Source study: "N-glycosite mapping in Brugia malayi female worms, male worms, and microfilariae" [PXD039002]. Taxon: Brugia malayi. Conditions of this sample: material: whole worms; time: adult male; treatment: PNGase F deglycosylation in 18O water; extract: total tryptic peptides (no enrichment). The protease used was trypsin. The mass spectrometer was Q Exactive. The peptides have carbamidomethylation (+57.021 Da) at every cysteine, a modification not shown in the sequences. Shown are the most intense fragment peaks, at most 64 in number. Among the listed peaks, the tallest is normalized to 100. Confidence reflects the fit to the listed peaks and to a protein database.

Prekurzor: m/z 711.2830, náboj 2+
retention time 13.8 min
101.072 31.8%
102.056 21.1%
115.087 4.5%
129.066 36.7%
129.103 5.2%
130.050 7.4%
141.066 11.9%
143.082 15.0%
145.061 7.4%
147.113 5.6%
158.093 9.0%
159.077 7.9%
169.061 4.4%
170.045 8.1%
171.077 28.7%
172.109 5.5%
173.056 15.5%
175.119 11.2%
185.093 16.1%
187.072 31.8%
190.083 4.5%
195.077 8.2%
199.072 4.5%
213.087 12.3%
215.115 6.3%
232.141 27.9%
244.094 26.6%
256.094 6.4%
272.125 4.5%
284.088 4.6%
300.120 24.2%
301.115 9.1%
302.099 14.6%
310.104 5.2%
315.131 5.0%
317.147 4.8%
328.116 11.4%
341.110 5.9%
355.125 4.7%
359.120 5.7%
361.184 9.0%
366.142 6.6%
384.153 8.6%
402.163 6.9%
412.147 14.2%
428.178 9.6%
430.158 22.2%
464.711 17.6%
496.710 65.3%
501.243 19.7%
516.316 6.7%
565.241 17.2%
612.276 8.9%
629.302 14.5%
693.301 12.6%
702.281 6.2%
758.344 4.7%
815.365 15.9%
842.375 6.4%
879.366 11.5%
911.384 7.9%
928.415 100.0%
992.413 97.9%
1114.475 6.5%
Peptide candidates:
* GADGEP[Oxidation]GEQGM[Oxidation]EGR 0.90
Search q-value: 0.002; From protein: Bm9021 (Bm1_13015, A0A0J9XNX4); Protein positions: 235-248; Organism: Brugia malayi; Stretches of unproven order: G1-A2, G7-E8, G10-M11
Interpreted peaks:
| m/z | ion |
|---|---|
| 101.072 | a2 |
| 102.056 | immonium E |
| 129.066 | b2 |
| 143.082 | P[Oxidation]G-28 internal |
| 145.061 | DG-28 internal |
| 158.093 | y1-17 |
| 159.077 | AD-28 internal |
| 171.077 | P[Oxidation]G internal |
| 173.056 | DG internal |
| 175.119 | y1 |
| 187.072 | AD internal |
| 215.115 | y2-17 |
| 232.141 | y2 |
| 244.094 | b3 |
| 284.088 | DGE-18 internal |
| 300.120 | GEP[Oxidation] internal |
| 301.115 | b4 |
| 302.099 | DGE internal |
| 315.131 | GEQ internal |
| 361.184 | y3 |
| 402.163 | a5 |
| 412.147 | b5-18 |
| 428.178 | P[Oxidation]GEQ internal |
| 430.158 | b5 |
| 464.711 | y9-64(2+) |
| 496.710 | y9(2+) |
| 501.243 | y5-64 |
| 565.241 | y5 |
| 629.302 | y6-64 |
| 693.301 | y6 |
| 702.281 | parent-18(2+) |
| 758.344 | y7-64 |
| 815.365 | y8-64 |
| 879.366 | y8 |
| 928.415 | y9-64 |
| 992.413 | y9 |
| 1114.475 | y11-64 |